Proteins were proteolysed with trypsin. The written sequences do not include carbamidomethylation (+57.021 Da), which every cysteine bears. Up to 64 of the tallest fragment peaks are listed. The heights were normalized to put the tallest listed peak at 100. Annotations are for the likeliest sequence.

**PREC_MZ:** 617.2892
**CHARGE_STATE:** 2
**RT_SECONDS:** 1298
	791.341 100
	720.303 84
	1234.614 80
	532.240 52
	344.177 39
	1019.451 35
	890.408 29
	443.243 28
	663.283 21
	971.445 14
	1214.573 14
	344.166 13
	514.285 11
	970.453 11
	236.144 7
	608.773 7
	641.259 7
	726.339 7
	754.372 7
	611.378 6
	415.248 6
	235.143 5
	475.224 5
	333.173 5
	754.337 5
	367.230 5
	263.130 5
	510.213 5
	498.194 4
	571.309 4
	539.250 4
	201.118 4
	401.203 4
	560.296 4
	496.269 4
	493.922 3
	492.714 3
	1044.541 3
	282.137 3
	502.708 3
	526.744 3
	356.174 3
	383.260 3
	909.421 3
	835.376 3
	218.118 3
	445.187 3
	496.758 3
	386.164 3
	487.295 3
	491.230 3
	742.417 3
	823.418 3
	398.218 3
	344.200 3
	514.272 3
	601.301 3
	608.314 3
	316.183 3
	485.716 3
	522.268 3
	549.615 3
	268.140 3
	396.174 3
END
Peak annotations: y4 (475.22); y5 (532.24); y6 (663.28); y7 (720.30); y8 (791.34); y8++ (396.17); y9 (890.41); y10 (1019.45); b3 (344.18); b4 (443.24); b5 (514.29); b6 (571.31); b5-H2O (496.27); a3 (316.18); prec-NH3++ (608.77)
Shortlist: {"TLEVAGMGQDGR": "firm, 99%"}
PTMs: none
Chemical formula: C49H84N16O19S
Monoisotopic mass: 1232.5819 Da
Precursor error: -14.7 ppm
Backbone bonds with an ion: 7 of 11
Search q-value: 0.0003
Measured neutral mass: 1232.564 Da
Specificity: one end was not made by the enzyme
Order not shown by the fragments: T1-L2, Q9-R12